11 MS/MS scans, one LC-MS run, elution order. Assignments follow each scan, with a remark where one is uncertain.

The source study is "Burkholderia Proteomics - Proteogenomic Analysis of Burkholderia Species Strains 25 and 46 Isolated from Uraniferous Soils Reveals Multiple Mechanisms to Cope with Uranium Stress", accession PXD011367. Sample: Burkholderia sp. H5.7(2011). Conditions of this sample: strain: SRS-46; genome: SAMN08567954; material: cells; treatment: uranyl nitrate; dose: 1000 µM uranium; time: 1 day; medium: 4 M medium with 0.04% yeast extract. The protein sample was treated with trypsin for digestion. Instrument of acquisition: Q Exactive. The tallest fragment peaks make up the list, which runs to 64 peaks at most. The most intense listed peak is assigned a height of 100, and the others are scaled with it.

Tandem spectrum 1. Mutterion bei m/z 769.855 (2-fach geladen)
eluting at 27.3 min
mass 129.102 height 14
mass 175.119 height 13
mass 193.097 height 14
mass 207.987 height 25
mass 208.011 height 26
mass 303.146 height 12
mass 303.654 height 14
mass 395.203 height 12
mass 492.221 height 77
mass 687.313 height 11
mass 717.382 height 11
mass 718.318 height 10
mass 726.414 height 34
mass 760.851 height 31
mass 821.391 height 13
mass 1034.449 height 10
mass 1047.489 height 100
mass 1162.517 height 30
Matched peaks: y1 +R 175.119; y8 821.391; y10 +PE 1047.489; y11 +D 1162.517; b3 +[+57.0215]-YRD 492.221; b5 +PE 718.318; b9 1034.449; a1 193.097; p-H2O²⁺ 760.851
Ranked matches:
* [+57.0215]-YRDPESGATWSGR - long shot

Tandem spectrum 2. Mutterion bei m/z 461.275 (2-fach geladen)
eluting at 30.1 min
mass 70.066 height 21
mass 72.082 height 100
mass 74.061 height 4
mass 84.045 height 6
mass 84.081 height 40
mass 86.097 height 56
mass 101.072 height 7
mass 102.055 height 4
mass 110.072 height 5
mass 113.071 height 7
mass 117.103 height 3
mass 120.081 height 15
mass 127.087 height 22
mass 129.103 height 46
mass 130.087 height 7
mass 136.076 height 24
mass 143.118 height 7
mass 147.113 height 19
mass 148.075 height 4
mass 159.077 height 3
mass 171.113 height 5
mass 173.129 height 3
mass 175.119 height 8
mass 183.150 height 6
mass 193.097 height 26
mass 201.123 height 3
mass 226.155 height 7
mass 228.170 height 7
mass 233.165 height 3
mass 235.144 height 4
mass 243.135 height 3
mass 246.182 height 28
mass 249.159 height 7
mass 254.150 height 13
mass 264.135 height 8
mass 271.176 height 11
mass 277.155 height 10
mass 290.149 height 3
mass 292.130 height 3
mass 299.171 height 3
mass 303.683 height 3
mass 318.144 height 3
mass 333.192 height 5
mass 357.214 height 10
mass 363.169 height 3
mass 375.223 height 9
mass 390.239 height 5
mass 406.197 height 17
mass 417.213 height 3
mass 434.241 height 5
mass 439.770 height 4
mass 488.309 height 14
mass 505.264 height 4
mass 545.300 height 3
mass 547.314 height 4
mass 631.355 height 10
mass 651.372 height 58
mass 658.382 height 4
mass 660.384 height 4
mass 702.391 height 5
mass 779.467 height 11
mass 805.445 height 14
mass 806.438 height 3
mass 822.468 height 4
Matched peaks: y1 +K 147.113; y2 +V 246.182; y3 +E 375.223; y4 +L 488.309; y5 +Y 651.372; y6 +K 779.467; y6²⁺ 390.239; b2 +[+43.0058]-VK 271.176; b3 +Y 434.241; y1-H2O 129.103; y1-NH3 130.087; y2-H2O 228.170; y3-H2O 357.214; b2-NH3 254.150; b3-NH3 417.213; int LE 243.135; int YL-CO 249.159; int YL 277.155; int YLE 406.197; int YLEV 505.264; imm(V) 72.082; imm(E-H2O) 84.045; imm(K-NH3) 84.081; imm(L/I) 86.097; imm(E) 102.055; imm(Y) 136.076
Ranked matches:
* [+43.0058]-VKYLEVK - toss-up
* VK[+43.0058]YLEVK - long shot
The site of the modification is ambiguous.

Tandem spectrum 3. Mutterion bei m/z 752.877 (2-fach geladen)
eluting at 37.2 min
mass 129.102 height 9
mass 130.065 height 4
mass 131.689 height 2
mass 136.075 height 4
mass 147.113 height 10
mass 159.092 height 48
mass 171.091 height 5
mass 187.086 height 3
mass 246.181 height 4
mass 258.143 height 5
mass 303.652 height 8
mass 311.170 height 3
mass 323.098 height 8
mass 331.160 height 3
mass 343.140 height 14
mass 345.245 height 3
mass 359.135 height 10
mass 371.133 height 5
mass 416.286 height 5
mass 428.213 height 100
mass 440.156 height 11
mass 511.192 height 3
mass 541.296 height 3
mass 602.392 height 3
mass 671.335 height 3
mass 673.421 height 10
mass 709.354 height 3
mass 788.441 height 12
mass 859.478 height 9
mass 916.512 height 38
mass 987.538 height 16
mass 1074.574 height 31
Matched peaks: y1 +K 147.113; y2 +V 246.181; y3 +V 345.245; y4 +A 416.286; y6 +SV 602.392; y7 +A 673.421; y8 +D 788.441; y9 +A 859.478; y10 +G 916.512; y11 +A 987.538; y12 +S 1074.574; y1-H2O 129.102; int ASV 258.143; int DGW 359.135; imm(W) 159.092
Ranked matches:
* ADGWSAGADASVAVVK selected as M+1 - very likely
Bond coverage: 11 of 15

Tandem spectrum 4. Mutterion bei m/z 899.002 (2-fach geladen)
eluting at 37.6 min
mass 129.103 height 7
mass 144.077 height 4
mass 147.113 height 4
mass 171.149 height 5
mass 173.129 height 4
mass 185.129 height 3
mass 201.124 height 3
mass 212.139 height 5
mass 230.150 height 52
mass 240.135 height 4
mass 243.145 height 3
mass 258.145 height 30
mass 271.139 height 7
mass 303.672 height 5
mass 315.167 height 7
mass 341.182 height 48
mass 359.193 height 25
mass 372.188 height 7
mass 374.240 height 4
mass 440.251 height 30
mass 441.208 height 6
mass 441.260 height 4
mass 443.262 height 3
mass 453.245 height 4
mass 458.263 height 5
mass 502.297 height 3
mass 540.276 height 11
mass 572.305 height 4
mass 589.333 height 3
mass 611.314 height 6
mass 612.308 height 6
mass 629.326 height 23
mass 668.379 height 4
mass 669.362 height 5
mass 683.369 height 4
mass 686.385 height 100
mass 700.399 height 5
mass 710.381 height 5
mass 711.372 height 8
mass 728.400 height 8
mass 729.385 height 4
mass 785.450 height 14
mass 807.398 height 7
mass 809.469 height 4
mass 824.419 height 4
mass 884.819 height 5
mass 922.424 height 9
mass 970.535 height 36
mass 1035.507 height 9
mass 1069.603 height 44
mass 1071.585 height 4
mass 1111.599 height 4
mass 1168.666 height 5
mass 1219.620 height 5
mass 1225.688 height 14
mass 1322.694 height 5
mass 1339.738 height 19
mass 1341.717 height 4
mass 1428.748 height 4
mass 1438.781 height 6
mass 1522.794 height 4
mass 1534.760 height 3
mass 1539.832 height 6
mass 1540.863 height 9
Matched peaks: y1 +K 147.113; y3 +QV 374.240; y4 +Q 502.297; y5 +S 589.333; y6 +P 686.385; y7 +V 785.450; y9 +AN 970.535; y10 +V 1069.603; y11 +V 1168.666; y12 +G 1225.688; y13 +N 1339.738; y14 +V 1438.781; y15 +T 1539.832; b2 +[+57.0215]-SI 258.145; b3 +T 359.193; b4 +V 458.263; b5 +N 572.305; b6 +G 629.326; b7 +V 728.400; b11 1111.599; y1-H2O 129.103; y6-H2O 668.379; y6-NH3 669.362; y13-NH3 1322.694; b2-H2O 240.135; b3-H2O 341.182; b4-H2O 440.251; b6-H2O 611.314; b6-NH3 612.308; b7-H2O 710.381; b7-NH3 711.372; a2 230.150; a7 700.399; int TV-CO 173.129; int TV 201.124; int VNG 271.139; int TVN 315.167; int TVNG 372.188; int PSQQ 441.208; int PSQQV 540.276
Ranked matches:
* [+57.0215]-SITVNGVVANVPSQQVK - likely

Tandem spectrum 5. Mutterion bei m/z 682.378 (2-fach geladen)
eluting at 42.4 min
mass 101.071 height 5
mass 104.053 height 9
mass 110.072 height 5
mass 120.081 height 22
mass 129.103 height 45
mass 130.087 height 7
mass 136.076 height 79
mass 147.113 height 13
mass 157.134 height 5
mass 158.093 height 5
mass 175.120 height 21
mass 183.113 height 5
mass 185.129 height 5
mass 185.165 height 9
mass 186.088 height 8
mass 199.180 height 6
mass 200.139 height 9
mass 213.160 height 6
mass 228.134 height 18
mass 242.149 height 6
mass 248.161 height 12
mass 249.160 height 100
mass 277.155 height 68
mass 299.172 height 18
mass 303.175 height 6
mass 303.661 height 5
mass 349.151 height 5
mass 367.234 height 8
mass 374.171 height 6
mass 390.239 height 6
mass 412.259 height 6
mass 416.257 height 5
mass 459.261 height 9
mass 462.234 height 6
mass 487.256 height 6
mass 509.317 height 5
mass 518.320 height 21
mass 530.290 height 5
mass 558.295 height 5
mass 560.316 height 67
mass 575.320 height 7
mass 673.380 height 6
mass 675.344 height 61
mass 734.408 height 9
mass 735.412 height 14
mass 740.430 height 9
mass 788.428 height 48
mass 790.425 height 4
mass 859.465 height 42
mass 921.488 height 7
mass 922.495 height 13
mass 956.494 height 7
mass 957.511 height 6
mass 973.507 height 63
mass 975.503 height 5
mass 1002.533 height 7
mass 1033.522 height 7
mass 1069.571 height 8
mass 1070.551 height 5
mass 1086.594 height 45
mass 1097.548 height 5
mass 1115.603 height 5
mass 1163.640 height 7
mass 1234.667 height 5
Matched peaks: y1 +R 175.120; y2 +Q 303.175; y5 +GSL 560.316; y6 +D 675.344; y7 +I 788.428; y8 +A 859.465; y9 +N 973.507; y9²⁺ 487.256; y10 +L 1086.594; b2 +YL 277.155; b3 +L 390.239; b5 +NA 575.320; y1-NH3 158.093; y10-NH3 1069.571; b5-NH3 558.295; a2 249.160; int AI-CO 157.134; int AI 185.129; int NA 186.088; int LN-CO 200.139; int LN 228.134; int LQ 242.149; int LNA 299.172; int LLNA 412.259; imm(Q) 101.071; imm(Y) 136.076
Ranked matches:
* YLLNAIDGSLQR selected as M+1 - near certain
Bond coverage: 8 of 11 | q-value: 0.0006

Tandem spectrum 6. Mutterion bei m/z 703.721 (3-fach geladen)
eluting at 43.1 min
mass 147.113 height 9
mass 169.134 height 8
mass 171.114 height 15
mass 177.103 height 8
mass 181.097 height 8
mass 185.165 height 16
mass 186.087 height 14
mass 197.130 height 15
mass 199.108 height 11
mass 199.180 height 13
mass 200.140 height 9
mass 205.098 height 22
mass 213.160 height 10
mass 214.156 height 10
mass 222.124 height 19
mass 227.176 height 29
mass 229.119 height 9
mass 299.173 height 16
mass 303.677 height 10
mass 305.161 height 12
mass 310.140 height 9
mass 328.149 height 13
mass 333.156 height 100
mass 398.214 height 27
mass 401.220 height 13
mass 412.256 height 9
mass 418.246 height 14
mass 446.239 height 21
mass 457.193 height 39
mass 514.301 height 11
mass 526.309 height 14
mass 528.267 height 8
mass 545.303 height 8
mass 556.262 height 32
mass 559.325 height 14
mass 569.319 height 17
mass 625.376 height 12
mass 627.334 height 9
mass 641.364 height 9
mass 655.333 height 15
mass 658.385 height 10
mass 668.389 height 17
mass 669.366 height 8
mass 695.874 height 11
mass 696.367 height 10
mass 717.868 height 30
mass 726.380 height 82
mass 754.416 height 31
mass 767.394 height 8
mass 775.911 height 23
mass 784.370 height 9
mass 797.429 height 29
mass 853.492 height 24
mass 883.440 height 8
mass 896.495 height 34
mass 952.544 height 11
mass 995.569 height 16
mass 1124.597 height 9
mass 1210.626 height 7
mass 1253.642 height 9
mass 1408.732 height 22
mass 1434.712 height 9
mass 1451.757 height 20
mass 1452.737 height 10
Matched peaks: y1 +K 147.113; y4 +GGH 398.214; y5 +K[+43.0058] 569.319; y6 +V 668.389; y7 +E 797.429; y8 +V 896.495; y9 +V 995.569; y10 +E 1124.597; y11 +E 1253.642; y11²⁺ 627.334; y13 +PT 1451.757; y13²⁺ 726.380; y14²⁺ +V 775.911; b2 +FG 205.098; b3 +Q 333.156; b4 +I 446.239; b5 +L 559.325; b6 +V 658.385; y13-NH3 1434.712; y13-NH3²⁺ 717.868; y14-NH3²⁺ 767.394; b6-NH3 641.364; a2 177.103; a3 305.161; a4 418.246; int VP-CO 169.134; int PT-CO 171.114; int PT-H2O 181.097; int LV-CO 185.165; int GQ 186.087; int VP 197.130; int PT 199.108; int IL-CO 199.180; int LV 213.160; int IL 227.176; int EV 229.119; int GQI 299.173; int PTE-H2O 310.140; int PTE 328.149; int GQIL 412.256; int PTEE 457.193; int PTEEV 556.262; int PTEEVV 655.333
Ranked matches:
* FGQILVPTEEVVEVK[+43.0058]GGHK - likely

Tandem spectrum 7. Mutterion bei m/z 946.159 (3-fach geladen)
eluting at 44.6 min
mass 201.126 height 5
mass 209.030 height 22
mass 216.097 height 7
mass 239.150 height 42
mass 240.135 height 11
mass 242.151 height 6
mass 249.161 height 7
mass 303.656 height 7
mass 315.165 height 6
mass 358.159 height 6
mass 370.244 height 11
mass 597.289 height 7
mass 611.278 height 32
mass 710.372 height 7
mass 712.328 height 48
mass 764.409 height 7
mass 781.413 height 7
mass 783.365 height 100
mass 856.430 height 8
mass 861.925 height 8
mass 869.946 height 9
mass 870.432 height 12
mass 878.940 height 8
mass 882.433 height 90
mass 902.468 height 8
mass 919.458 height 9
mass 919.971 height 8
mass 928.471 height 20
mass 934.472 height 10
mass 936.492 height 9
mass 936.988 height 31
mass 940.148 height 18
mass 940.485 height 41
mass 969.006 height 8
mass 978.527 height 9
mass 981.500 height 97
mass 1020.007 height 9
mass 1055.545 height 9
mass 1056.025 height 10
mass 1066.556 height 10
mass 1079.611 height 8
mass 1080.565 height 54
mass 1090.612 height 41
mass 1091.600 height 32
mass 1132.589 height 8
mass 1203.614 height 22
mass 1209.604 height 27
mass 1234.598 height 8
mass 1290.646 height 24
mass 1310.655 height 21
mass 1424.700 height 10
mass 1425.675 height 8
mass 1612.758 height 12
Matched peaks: no ion series assigned
Ranked matches: no confident match

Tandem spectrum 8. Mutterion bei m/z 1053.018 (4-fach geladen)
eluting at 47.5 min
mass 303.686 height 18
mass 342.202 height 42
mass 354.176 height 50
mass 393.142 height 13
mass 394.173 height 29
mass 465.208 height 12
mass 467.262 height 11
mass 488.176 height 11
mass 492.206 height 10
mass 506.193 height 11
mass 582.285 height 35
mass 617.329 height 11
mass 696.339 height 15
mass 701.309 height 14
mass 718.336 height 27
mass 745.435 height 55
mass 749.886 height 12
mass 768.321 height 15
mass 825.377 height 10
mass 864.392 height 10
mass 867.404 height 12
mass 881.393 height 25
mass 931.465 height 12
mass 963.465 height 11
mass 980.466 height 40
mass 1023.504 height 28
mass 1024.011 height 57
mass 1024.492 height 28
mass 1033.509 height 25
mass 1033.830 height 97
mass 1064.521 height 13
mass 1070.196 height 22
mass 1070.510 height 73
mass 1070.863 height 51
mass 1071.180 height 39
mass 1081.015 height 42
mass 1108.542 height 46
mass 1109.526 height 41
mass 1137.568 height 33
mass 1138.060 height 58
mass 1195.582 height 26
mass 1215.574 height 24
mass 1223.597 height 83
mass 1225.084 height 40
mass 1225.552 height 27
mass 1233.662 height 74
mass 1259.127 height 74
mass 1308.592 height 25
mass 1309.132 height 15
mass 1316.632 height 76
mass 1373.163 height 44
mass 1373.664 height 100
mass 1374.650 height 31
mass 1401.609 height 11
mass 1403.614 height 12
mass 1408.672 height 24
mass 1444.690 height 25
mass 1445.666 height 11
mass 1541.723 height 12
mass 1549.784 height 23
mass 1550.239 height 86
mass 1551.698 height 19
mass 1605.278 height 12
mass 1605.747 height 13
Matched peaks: y6 745.435; y10 1233.662; y10²⁺ 617.329; y12²⁺ +HQ 749.886; y17²⁺ 1023.504; y18²⁺ +D 1081.015; y19²⁺ +L 1137.568; y21²⁺ +GD 1223.597; y22²⁺ +A 1259.127; y23²⁺ +D 1316.632; y24²⁺ +L 1373.163; y25²⁺ +A 1408.672; y28³⁺ +PNA 1033.509; b3 +VIE 342.202; b6 +FND 718.336; b7 +Y 881.393; b8 +V 980.466; b9 +Q 1108.542; y29-NH3²⁺ 1605.278; b6-NH3 701.309; b7-NH3 864.392; b12-NH3 1373.664; b13-NH3 1444.690; int PNAA 354.176; int NDY 393.142; int PNAAL 467.262; int NDYV 492.206; int PNAALD 582.285; y17²⁺ iso1 1024.011; y19²⁺ iso1 1138.060
Ranked matches:
* VIEFNDYVQPNAALDAGDLDANSFQHQPYLDSQVKQR selected as M+3 - toss-up
* VIEFNDYVQPN[+0.9840]AALDAGDLDANSFQHQPYLDSQVKQR selected as M+2 - long shot
Deamidation and a 13C precursor both add about 1 Da.

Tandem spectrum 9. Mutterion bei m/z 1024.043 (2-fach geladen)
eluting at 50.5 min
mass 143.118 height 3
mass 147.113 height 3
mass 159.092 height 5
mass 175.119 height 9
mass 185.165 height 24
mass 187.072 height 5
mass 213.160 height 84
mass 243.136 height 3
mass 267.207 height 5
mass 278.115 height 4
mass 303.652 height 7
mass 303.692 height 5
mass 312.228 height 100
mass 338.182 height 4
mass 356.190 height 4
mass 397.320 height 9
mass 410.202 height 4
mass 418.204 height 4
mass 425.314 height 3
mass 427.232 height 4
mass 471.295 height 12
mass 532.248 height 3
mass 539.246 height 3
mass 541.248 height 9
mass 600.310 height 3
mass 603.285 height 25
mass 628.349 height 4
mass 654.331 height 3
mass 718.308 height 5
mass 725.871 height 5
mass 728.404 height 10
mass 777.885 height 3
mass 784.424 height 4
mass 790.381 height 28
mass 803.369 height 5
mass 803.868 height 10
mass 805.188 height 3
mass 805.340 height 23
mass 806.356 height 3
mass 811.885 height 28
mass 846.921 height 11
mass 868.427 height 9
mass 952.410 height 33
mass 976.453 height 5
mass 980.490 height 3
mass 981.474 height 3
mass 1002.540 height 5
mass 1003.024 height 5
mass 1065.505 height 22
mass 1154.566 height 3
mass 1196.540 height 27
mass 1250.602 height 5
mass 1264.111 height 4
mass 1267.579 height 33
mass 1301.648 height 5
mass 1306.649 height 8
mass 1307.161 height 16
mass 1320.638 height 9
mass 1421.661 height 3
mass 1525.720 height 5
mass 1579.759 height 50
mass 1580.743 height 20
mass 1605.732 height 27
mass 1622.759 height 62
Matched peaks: y1 +R 175.119; y4 +GGE 418.204; y5 +N 532.248; y6 +A 603.285; y7 +D 718.308; y8 +S 805.340; y9 +F 952.410; y10 +L 1065.505; y11 +M 1196.540; y12 +A 1267.579; y14 +SK[+43.0058] 1525.720; y15 +P 1622.759; y15²⁺ 811.885; y16²⁺ +I 868.427; b2 +LV 213.160; b3 +V 312.228; b4 +I 425.314; y13-NH3 1421.661; y15-NH3 1605.732; y15-NH3²⁺ 803.369; a2 185.165; a4 397.320; int DA 187.072; int PSK[+43.0058]A 427.232
Ranked matches:
* LVVIPSK[+43.0058]AMLFSDANGGER - very likely
Bond coverage: 14 of 18 | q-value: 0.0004

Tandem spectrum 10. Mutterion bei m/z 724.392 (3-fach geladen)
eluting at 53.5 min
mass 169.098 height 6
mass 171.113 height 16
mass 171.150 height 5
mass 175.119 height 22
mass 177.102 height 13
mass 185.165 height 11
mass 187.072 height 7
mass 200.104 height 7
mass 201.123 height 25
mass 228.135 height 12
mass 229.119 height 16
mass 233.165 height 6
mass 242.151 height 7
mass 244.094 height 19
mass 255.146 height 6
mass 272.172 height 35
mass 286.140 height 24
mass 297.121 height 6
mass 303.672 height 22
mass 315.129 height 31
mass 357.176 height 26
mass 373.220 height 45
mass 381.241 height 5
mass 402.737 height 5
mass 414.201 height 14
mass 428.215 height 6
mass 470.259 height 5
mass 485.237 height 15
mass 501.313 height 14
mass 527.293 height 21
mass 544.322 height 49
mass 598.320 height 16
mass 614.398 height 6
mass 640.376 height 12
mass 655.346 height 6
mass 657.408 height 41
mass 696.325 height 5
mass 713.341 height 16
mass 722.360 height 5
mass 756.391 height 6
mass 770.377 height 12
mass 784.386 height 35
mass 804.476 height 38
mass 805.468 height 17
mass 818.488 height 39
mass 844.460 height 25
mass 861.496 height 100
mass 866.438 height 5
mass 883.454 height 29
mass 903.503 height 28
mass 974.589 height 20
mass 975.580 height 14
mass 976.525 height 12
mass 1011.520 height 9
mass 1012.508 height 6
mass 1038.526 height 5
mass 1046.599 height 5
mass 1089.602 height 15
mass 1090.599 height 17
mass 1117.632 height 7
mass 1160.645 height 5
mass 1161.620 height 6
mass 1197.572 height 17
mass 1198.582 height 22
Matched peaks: y1 +R 175.119; y2 +P 272.172; y3 +T 373.220; y4 +K[+43.0058] 544.322; y5 +L 657.408; y6 +F 804.476; y6²⁺ 402.737; y7 +G 861.496; y8 +I 974.589; y9 +D 1089.602; y10 +A 1160.645; b2 +LD 229.119; b3 +G 286.140; b4 +A 357.176; b5 +L 470.259; b6 +Q 598.320; b7 +D 713.341; b8 +A 784.386; b9 +V 883.454; b10 +Q 1011.520; b12 +AD 1197.572; y2-NH3 255.146; y4-NH3 527.293; y5-NH3 640.376; y7-NH3 844.460; b7-NH3 696.325; b9-NH3 866.438; a2 201.123; a8 756.391; int AV 171.113; int DA 187.072; int QA 200.104; int VQ 228.135; int LQ 242.151; int QD 244.094; int QDA 315.129; int QDAV 414.201; int ALQD 428.215; y9 iso1 1090.599; b12 iso1 1198.582
Ranked matches:
* LDGALQDAVQADIGFLK[+43.0058]TPR - very likely
Bond coverage: 18 of 19 | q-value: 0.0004

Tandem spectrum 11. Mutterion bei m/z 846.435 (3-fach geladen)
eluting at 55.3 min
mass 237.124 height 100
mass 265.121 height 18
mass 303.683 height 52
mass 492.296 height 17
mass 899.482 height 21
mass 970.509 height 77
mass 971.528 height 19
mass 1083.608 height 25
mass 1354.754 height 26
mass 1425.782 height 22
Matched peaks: y4 492.296; y8 899.482; y9 +A 970.509; y10 +L 1083.608; y13 +SAL 1354.754; y14 +A 1425.782; b2 +TY 265.121; a2 237.124
Ranked matches:
* TYQGFQGDTLASALLANGVHFVAR selected as M+1 - toss-up
* TYQ[+0.9840]GFQGDTLASALLANGVHFVAR - long shot
* TYQGFQ[+0.9840]GDTLASALLANGVHFVAR - long shot
Deamidation and a 13C precursor both add about 1 Da.